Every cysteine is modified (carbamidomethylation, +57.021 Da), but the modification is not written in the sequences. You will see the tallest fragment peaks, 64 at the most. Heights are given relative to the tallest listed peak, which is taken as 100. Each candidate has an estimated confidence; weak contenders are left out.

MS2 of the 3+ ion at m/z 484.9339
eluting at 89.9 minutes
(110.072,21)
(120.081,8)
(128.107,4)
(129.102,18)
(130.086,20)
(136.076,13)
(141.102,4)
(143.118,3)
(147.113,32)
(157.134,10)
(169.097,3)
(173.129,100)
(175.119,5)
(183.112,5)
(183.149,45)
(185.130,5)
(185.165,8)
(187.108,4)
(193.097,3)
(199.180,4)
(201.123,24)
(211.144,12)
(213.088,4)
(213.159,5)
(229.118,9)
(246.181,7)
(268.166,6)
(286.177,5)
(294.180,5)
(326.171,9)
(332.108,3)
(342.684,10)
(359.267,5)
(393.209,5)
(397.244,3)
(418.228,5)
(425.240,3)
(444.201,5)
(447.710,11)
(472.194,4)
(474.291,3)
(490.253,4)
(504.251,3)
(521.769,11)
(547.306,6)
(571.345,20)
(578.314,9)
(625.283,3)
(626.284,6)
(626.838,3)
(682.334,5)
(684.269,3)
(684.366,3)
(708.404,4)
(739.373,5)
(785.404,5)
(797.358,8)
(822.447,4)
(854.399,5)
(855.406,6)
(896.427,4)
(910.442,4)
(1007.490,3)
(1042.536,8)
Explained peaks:
mz,ion
147.113,y1
246.181,y2
359.267,y3
474.291,y4
571.345,y5
286.177,y5^2+
708.404,y6
822.447,y7
1042.536,y9
521.769,y9^2+
578.314,y10^2+
626.838,y11^2+
418.228,y11^3+
201.123,b2
490.253,b9^2+
129.102,y1-H2O
130.086,y1-NH3
183.112,b2-H2O
173.129,a2
183.149,internal-LP-CO
185.165,internal-LV-CO
211.144,internal-LP
213.088,internal-PD
213.159,internal-LV
229.118,internal-DL
268.166,internal-PLG
326.171,internal-PDL
425.240,internal-PDLV
472.194,internal-GYNH
682.334,internal-PLGYNH
110.072,imm. H
136.076,imm. Y
Likeliest peptide: SLPLGYNHPDLVK 99%
Calculated monoisotopic mass: 1451.7773 Da; Error: +1.8 ppm; Intensity explained: 73%; Bonds covered: 10 of 12; From protein: Probable 4-aminobutyrate aminotransferase, mitochondrial (gta-1, Q21217); Residues: 86-98; Order not shown by the fragments: S1-L2, G5-Y6

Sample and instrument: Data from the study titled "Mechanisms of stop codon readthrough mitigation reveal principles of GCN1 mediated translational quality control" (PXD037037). Species in the dataset: Caenorhabditis elegans and Homo sapiens. The protease here was trypsin. Precursors were fragmented using HCD; instrument: Q Exactive HF.